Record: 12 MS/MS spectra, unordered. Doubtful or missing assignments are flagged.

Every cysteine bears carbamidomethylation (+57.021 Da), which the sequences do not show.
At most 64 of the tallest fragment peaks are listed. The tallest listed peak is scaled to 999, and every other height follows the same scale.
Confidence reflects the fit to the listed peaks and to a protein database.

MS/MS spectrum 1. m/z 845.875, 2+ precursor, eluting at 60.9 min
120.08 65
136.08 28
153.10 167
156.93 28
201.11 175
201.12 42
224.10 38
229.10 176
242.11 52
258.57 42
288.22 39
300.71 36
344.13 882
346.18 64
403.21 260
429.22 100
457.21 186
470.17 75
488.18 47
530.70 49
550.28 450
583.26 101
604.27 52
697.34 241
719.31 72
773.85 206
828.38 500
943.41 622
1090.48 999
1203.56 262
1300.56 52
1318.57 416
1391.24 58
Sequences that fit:
- GSPMDIFDMFFGGGGR, secure
Calculated mass: 1689.7279 Da
Ions assigned:
| m/z | ion |
|---|---|
| 346.18 | y4+ |
| 403.21 | y5+ |
| 550.28 | y6+ |
| 697.34 | y7+ |
| 828.38 | y8+ |
| 943.41 | y9+ |
| 1090.48 | y10+ |
| 1203.56 | y11+ |
| 1318.57 | y12+ |
| 773.85 | y14++ |
| 242.11 | b3+ |
| 488.18 | b5+ |
| 1300.56 | y12-H2O+ |
| 224.10 | b3-H2O+ |
| 470.17 | b5-H2O+ |
| 583.26 | b6-H2O+ |
| 201.11 | internal PM-CO |
| 229.10 | internal PM |
| 344.13 | internal PMD |
| 457.21 | internal PMDI |
| 719.31 | internal PMDIFD |
| 120.08 | imm(F) |

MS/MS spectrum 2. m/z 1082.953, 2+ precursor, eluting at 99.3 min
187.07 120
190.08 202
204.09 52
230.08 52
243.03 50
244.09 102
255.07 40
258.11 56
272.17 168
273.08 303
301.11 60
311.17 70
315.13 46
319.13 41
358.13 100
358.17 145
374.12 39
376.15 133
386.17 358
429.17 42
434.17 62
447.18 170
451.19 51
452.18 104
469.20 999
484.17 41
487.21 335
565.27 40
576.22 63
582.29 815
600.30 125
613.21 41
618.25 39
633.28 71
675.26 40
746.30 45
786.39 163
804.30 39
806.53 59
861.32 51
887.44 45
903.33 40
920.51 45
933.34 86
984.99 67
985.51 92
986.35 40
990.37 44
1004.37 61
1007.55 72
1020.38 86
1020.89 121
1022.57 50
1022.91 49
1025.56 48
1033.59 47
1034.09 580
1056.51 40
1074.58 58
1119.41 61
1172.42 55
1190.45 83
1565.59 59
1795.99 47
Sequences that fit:
- [Carbamyl]-DNLTLWTSDQQDEEAGEGN, secure
Calculated mass: 2163.8829 Da
Ions assigned:
| m/z | ion |
|---|---|
| 190.08 | y2+ |
| 319.13 | y3+ |
| 376.15 | y4+ |
| 447.18 | y5+ |
| 576.22 | y6+ |
| 1565.59 | y14+ |
| 273.08 | b2+ |
| 386.17 | b3+ |
| 487.21 | b4+ |
| 600.30 | b5+ |
| 786.39 | b6+ |
| 301.11 | y3-H2O+ |
| 358.13 | y4-H2O+ |
| 429.17 | y5-H2O+ |
| 255.07 | b2-H2O+ |
| 469.20 | b4-H2O+ |
| 582.29 | b5-H2O+ |
| 358.17 | a3+ |
| 187.07 | internal GE |
| 244.09 | internal DQ |
| 258.11 | internal EAG |
| 315.13 | internal AGEG |
| 374.12 | internal DEE |

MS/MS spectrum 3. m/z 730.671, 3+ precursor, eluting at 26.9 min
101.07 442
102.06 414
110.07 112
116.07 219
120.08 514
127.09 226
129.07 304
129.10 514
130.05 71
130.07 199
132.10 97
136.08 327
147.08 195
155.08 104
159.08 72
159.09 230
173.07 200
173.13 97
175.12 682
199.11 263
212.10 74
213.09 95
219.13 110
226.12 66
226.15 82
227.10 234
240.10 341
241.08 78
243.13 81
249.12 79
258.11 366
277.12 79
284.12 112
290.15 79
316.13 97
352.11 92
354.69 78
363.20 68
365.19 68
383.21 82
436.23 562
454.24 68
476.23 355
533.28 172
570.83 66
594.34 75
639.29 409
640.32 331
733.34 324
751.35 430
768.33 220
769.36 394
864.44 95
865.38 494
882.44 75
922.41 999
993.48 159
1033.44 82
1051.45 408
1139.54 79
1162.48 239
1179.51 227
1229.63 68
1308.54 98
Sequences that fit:
- EPR[Deamidated]GRWVEQEGPEYWDR, uncertain
- EPRGR[Deamidated]WVEQEGPEYWDR, outside chance
- EPRGRWVEQEGPEYWDR as its M+1 isotope, outside chance
- EPRGRWVEQ[Deamidated]EGPEYWDR, outside chance
Ions assigned (top candidate):
| m/z | ion |
|---|---|
| 175.12 | y1+ |
| 290.15 | y2+ |
| 476.23 | y3+ |
| 639.29 | y4+ |
| 768.33 | y5+ |
| 865.38 | y6+ |
| 922.41 | y7+ |
| 1051.45 | y8+ |
| 1179.51 | y9+ |
| 1308.54 | y10+ |
| 227.10 | b2+ |
| 1033.44 | y8-H2O+ |
| 1162.48 | y9-NH3+ |
| 212.10 | b4-H2O++ |
| 102.06 | a1+ |
| 199.11 | a2+ |
| 127.09 | internal GP-CO |
| 155.08 | internal GP |
| 240.10 | internal EQ-H2O |
| 258.11 | internal EQ |
| 284.12 | internal EGP |
| 101.07 | imm(Q) |
| 136.08 | imm(Y) |
| 159.09 | imm(W) |

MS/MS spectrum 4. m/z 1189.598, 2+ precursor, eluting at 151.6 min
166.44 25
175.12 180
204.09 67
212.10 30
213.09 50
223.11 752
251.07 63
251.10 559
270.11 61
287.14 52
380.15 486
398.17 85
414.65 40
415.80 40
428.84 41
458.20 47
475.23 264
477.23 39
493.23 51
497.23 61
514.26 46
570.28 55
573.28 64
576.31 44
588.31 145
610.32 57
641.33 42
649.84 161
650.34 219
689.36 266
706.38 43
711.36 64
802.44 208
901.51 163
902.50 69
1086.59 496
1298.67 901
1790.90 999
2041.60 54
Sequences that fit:
- [Carbamyl]-SSLEKSYELPDGQVITIGNER, secure
Calculated mass: 2377.1761 Da
Ions assigned:
| m/z | ion |
|---|---|
| 175.12 | y1+ |
| 475.23 | y4+ |
| 689.36 | y6+ |
| 802.44 | y7+ |
| 901.51 | y8+ |
| 1086.59 | y10+ |
| 1298.67 | y12+ |
| 649.84 | y12++ |
| 706.38 | y13++ |
| 1790.90 | b16+ |
| 287.14 | y2-NH3+ |
| 458.20 | y4-NH3+ |
| 641.33 | y12-NH3++ |
| 570.28 | b5-H2O+ |
| 213.09 | internal PD |
| 223.11 | internal SY-CO |
| 251.10 | internal SY |
| 270.11 | internal PDG |
| 380.15 | internal SYE |
| 398.17 | internal PDGQ |
| 610.32 | internal PDGQVI |
| 650.34 | y12++ 13C |

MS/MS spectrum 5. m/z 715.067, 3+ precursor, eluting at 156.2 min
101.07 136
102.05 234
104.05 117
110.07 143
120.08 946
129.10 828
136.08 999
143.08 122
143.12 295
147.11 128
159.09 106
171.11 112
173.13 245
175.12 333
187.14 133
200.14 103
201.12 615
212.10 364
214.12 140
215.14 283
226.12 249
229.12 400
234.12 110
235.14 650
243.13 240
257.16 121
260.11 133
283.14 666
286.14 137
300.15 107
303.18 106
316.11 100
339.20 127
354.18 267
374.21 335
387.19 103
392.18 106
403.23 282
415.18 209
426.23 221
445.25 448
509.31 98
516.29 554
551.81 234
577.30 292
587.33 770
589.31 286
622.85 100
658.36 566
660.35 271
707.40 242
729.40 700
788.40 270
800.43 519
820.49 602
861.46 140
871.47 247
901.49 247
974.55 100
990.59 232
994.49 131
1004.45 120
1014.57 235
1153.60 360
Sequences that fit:
- AVPGALSPLAIPNAAAAAAAAAAGR, secure
Calculated mass: 2142.1909 Da
Ions assigned:
| m/z | ion |
|---|---|
| 175.12 | y1+ |
| 303.18 | y3+ |
| 374.21 | y4+ |
| 445.25 | y5+ |
| 516.29 | y6+ |
| 587.33 | y7+ |
| 658.36 | y8+ |
| 729.40 | y9+ |
| 800.43 | y10+ |
| 871.47 | y11+ |
| 1153.60 | y14+ |
| 577.30 | y14++ |
| 171.11 | b2+ |
| 509.31 | b6+ |
| 990.59 | b11+ |
| 143.12 | a2+ |
| 214.12 | internal AAA |
| 226.12 | internal PGA |
| 283.14 | internal PNA |
| 339.20 | internal PGAL |
| 354.18 | internal PNAA |
| 426.23 | internal PGALS |

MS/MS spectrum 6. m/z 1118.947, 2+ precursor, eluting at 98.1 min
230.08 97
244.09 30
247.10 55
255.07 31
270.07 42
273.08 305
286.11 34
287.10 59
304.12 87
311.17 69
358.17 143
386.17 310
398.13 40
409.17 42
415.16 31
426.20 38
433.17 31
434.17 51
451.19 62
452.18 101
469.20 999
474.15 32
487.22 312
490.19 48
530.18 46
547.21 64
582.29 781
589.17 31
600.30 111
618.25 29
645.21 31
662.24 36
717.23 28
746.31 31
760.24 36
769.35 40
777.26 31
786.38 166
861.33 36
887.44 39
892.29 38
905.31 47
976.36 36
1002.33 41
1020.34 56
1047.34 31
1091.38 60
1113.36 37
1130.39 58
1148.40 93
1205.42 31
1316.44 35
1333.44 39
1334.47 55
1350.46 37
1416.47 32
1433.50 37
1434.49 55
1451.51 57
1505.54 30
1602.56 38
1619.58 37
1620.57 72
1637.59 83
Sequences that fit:
- [Carbamyl]-DNLTLWTSDQQDDDGGEGNN, secure
Calculated mass: 2235.8788 Da
Ions assigned:
| m/z | ion |
|---|---|
| 247.10 | y2+ |
| 304.12 | y3+ |
| 433.17 | y4+ |
| 490.19 | y5+ |
| 547.21 | y6+ |
| 662.24 | y7+ |
| 777.26 | y8+ |
| 892.29 | y9+ |
| 1020.34 | y10+ |
| 1148.40 | y11+ |
| 1350.46 | y13+ |
| 1451.51 | y14+ |
| 1637.59 | y15+ |
| 273.08 | b2+ |
| 386.17 | b3+ |
| 487.22 | b4+ |
| 600.30 | b5+ |
| 786.38 | b6+ |
| 230.08 | y2-NH3+ |
| 286.11 | y3-H2O+ |
| 287.10 | y3-NH3+ |
| 415.16 | y4-H2O+ |
| 530.18 | y6-NH3+ |
| 645.21 | y7-NH3+ |
| 760.24 | y8-NH3+ |
| 1002.33 | y10-H2O+ |
| 1130.39 | y11-H2O+ |
| 1333.44 | y13-NH3+ |
| 1433.50 | y14-H2O+ |
| 1434.49 | y14-NH3+ |
| 1619.58 | y15-H2O+ |
| 1620.57 | y15-NH3+ |
| 255.07 | b2-H2O+ |
| 469.20 | b4-H2O+ |
| 582.29 | b5-H2O+ |
| 769.35 | b6-NH3+ |
| 358.17 | a3+ |
| 244.09 | internal DQ |
| 474.15 | internal QDDD |

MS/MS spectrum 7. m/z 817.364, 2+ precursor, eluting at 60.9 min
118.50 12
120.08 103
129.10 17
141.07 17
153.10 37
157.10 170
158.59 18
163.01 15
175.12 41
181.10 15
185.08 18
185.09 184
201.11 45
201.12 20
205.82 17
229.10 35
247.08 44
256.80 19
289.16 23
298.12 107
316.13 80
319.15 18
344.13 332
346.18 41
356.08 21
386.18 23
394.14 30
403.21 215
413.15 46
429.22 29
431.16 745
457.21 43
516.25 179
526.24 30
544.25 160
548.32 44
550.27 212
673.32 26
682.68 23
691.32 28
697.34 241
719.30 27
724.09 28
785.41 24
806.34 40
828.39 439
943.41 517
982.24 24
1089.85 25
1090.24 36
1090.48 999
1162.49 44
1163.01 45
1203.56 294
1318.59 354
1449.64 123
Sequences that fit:
- SPMDIFDMFFGGGGR, secure
Calculated mass: 1632.7065 Da
Ions assigned:
| m/z | ion |
|---|---|
| 175.12 | y1+ |
| 289.16 | y3+ |
| 346.18 | y4+ |
| 403.21 | y5+ |
| 550.27 | y6+ |
| 697.34 | y7+ |
| 828.39 | y8+ |
| 943.41 | y9+ |
| 1090.48 | y10+ |
| 1203.56 | y11+ |
| 1318.59 | y12+ |
| 1449.64 | y13+ |
| 185.09 | b2+ |
| 316.13 | b3+ |
| 431.16 | b4+ |
| 544.25 | b5+ |
| 691.32 | b6+ |
| 806.34 | b7+ |
| 298.12 | b3-H2O+ |
| 413.15 | b4-H2O+ |
| 526.24 | b5-H2O+ |
| 157.10 | a2+ |
| 516.25 | a5+ |
| 201.11 | internal PM-CO |
| 229.10 | internal PM |
| 247.08 | internal MD |
| 344.13 | internal PMD |
| 394.14 | internal FDM |
| 457.21 | internal PMDI |
| 719.30 | internal PMDIFD |
| 120.08 | imm(F) |

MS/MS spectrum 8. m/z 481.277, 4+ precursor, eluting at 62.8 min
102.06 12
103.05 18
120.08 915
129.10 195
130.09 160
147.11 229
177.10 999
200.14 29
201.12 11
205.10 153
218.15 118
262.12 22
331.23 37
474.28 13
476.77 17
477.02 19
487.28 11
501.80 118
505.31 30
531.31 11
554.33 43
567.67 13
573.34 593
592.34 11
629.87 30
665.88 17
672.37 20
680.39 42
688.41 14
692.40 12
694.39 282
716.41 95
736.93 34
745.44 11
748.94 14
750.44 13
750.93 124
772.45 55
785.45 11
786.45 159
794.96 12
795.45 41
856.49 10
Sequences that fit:
- GFGFIRLETRTLAEIAK, secure
Calculated mass: 1921.0785 Da
Ions assigned:
| m/z | ion |
|---|---|
| 147.11 | y1+ |
| 218.15 | y2+ |
| 331.23 | y3+ |
| 531.31 | y5+ |
| 745.44 | y7+ |
| 501.80 | y9++ |
| 505.31 | y13+++ |
| 554.33 | y14+++ |
| 573.34 | y15+++ |
| 205.10 | b2+ |
| 262.12 | b3+ |
| 129.10 | y1-H2O+ |
| 130.09 | y1-NH3+ |
| 200.14 | y2-H2O+ |
| 201.12 | y2-NH3+ |
| 692.40 | y12-NH3++ |
| 748.94 | y13-NH3++ |
| 177.10 | a2+ |
| 476.77 | p-H2O++++ |
| 477.02 | p-NH3++++ |
| 474.28 | internal GFIR |
| 102.06 | imm(E) |
| 120.08 | imm(F) |

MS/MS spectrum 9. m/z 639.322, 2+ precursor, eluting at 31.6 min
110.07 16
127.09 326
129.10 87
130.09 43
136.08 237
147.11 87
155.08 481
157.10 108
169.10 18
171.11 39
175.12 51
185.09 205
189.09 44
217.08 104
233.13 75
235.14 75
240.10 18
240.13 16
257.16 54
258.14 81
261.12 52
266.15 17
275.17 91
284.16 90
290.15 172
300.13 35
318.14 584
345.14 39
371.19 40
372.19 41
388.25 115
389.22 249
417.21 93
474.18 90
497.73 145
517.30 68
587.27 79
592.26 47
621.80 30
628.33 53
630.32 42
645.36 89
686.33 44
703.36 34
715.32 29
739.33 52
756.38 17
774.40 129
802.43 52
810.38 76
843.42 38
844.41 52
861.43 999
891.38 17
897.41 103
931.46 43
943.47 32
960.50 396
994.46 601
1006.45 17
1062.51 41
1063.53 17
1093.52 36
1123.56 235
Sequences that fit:
- GPYVSEQELQK, secure
Calculated mass: 1276.6299 Da
Ions assigned:
| m/z | ion |
|---|---|
| 147.11 | y1+ |
| 275.17 | y2+ |
| 388.25 | y3+ |
| 517.30 | y4+ |
| 645.36 | y5+ |
| 774.40 | y6+ |
| 861.43 | y7+ |
| 960.50 | y8+ |
| 1123.56 | y9+ |
| 155.08 | b2+ |
| 318.14 | b3+ |
| 417.21 | b4+ |
| 129.10 | y1-H2O+ |
| 130.09 | y1-NH3+ |
| 257.16 | y2-H2O+ |
| 258.14 | y2-NH3+ |
| 628.33 | y5-NH3+ |
| 756.38 | y6-H2O+ |
| 843.42 | y7-H2O+ |
| 844.41 | y7-NH3+ |
| 943.47 | y8-NH3+ |
| 300.13 | b3-H2O+ |
| 127.09 | a2+ |
| 290.15 | a3+ |
| 389.22 | a4+ |
| 630.32 | p-H2O++ |
| 189.09 | internal SE-CO |
| 217.08 | internal SE |
| 233.13 | internal PY-CO |
| 261.12 | internal PY |
| 345.14 | internal SEQ |
| 371.19 | internal QEL |
| 474.18 | internal SEQE |
| 136.08 | imm(Y) |

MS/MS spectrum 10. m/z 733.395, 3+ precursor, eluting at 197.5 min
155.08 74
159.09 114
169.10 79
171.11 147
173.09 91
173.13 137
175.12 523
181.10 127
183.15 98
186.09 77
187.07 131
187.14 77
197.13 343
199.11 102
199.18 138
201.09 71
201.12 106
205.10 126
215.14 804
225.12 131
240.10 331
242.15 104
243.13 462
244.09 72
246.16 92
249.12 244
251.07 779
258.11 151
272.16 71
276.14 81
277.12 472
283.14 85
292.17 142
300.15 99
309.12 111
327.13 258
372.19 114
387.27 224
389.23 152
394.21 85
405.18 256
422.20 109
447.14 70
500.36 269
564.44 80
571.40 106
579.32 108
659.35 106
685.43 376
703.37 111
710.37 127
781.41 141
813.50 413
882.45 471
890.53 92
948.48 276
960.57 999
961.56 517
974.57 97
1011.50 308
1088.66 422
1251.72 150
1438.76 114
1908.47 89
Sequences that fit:
- ELFEQLGEYKFQNALLVR as its M+1 isotope, probable
Calculated mass: 2196.1579 Da
Ions assigned:
| m/z | ion |
|---|---|
| 175.12 | y1+ |
| 387.27 | y3+ |
| 500.36 | y4+ |
| 571.40 | y5+ |
| 685.43 | y6+ |
| 813.50 | y7+ |
| 960.57 | y8+ |
| 1088.66 | y9+ |
| 1251.72 | y10+ |
| 243.13 | b2+ |
| 225.12 | b2-H2O+ |
| 372.19 | b3-H2O+ |
| 215.14 | a2+ |
| 300.15 | internal LGE |
| 405.18 | internal FEQ |

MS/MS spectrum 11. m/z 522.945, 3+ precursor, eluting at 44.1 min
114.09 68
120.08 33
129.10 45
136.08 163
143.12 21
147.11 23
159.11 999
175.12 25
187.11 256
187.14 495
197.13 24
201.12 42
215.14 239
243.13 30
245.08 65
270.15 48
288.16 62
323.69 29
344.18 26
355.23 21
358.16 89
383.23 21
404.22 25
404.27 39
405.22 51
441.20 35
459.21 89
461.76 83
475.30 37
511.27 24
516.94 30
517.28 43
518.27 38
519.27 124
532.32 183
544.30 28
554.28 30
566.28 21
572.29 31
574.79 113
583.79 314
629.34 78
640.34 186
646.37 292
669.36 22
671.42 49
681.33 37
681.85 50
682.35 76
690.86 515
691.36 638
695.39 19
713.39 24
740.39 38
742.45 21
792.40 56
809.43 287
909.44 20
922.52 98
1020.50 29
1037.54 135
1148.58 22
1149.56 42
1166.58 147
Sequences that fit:
- SVTLEDLYNGATRK, secure
Calculated mass: 1565.8049 Da
Ions assigned:
| m/z | ion |
|---|---|
| 147.11 | y1+ |
| 475.30 | y4+ |
| 532.32 | y5+ |
| 646.37 | y6+ |
| 323.69 | y6++ |
| 809.43 | y7+ |
| 405.22 | y7++ |
| 922.52 | y8+ |
| 461.76 | y8++ |
| 1037.54 | y9+ |
| 519.27 | y9++ |
| 1166.58 | y10+ |
| 583.79 | y10++ |
| 640.34 | y11++ |
| 690.86 | y12++ |
| 187.11 | b2+ |
| 288.16 | b3+ |
| 129.10 | y1-H2O+ |
| 629.34 | y6-NH3+ |
| 792.40 | y7-NH3+ |
| 1148.58 | y10-H2O+ |
| 1149.56 | y10-NH3+ |
| 574.79 | y10-H2O++ |
| 681.85 | y12-H2O++ |
| 682.35 | y12-NH3++ |
| 270.15 | b3-H2O+ |
| 383.23 | b4-H2O+ |
| 159.11 | a2+ |
| 516.94 | p-H2O+++ |
| 187.14 | internal TL-CO |
| 197.13 | internal TL-H2O |
| 201.12 | internal VT |
| 215.14 | internal TL |
| 243.13 | internal LE |
| 245.08 | internal ED |
| 344.18 | internal TLE |
| 358.16 | internal LED |
| 459.21 | internal TLED |
| 136.08 | imm(Y) |
| 517.28 | p-H2O+++ 13C |
| 691.36 | y12++ 13C |

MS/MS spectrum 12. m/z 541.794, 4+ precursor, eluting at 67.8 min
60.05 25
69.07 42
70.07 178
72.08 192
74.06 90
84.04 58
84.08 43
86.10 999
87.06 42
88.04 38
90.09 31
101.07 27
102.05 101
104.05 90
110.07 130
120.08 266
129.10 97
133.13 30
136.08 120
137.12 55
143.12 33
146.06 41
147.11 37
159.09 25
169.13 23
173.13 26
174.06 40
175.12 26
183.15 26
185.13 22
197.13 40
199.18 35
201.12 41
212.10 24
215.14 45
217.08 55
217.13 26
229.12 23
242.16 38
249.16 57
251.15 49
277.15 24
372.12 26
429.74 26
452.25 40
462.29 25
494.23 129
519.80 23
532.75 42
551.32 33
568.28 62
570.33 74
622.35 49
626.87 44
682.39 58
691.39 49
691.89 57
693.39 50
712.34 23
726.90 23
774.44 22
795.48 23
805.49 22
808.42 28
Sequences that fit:
- LPNAMNAAEITDKLGLHSLR, probable
Calculated mass: 2163.1470 Da
Ions assigned:
| m/z | ion |
|---|---|
| 175.12 | y1+ |
| 682.39 | y6+ |
| 795.48 | y7+ |
| 462.29 | y8++ |
| 519.80 | y9++ |
| 570.33 | y10++ |
| 626.87 | y11++ |
| 691.39 | y12++ |
| 726.90 | y13++ |
| 712.34 | b7+ |
| 183.15 | a2+ |
| 173.13 | internal SL-CO |
| 197.13 | internal IT-H2O |
| 201.12 | internal SL |
| 212.10 | internal PN |
| 215.14 | internal IT |
| 217.08 | internal TD |
| 251.15 | internal LH |
| 60.05 | imm(S) |
| 70.07 | imm(P) |
| 74.06 | imm(T) |
| 84.04 | imm(E-H2O) |
| 84.08 | imm(K-NH3) |
| 86.10 | imm(L/I) |
| 87.06 | imm(N) |
| 88.04 | imm(D) |
| 102.05 | imm(E) |
| 104.05 | imm(M) |
| 110.07 | imm(H) |
| 691.89 | y12++ 13C |

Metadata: The material is from Homo sapiens. Fragmentation | HCD.